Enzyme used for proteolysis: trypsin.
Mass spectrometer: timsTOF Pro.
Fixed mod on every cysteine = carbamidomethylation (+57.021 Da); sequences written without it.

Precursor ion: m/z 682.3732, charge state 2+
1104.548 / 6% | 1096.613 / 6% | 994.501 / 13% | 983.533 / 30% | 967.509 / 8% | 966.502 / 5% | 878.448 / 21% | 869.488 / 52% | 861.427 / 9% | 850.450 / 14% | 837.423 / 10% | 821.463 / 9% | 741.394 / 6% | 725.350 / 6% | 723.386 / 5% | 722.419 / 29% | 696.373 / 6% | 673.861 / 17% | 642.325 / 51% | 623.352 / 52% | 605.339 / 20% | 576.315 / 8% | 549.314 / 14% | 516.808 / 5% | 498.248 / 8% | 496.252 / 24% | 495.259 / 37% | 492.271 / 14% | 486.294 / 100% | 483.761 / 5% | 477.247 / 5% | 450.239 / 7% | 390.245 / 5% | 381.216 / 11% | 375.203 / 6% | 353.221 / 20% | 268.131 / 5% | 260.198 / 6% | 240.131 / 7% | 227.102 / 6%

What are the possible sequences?
[Gln->pyro-Glu]-QGVLNFVHPELK
Conf.: secure, 99%

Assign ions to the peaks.
227.102 PE internal
240.131 a(3)
260.198 y(2)
268.131 b(3)
353.221 a(4)
375.203 LNF internal
381.216 b(4)
477.247 b(5)-H2O
483.761 y(8)-NH3^2+
486.294 y(4)
492.271 y(8)^2+
495.259 b(5)
498.248 NFVH internal
605.339 y(5)-H2O
623.352 y(5)
642.325 b(6)
673.861 precursor-NH3^2+
722.419 y(6)
723.386 b(7)-H2O
741.394 b(7)
861.427 b(8)-NH3
869.488 y(7)
878.448 b(8)
966.502 y(8)-NH3
983.533 y(8)
1096.613 y(9)
1104.548 b(10)

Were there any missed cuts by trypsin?
There are none.

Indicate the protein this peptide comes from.
Eukaryotic translation initiation factor 3 subunit A (XAT740_LOCUS14223, A0A814I801, Adineta ricciae), residues 375 to 386 (not unique: other genes encoding it, 6).

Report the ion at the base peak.
What appears at m/z 486.294 is y(4), namely the last 4 residues (PELK), charge 1+.

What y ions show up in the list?
y2, y4, y5, y6, y7, y8 and y9.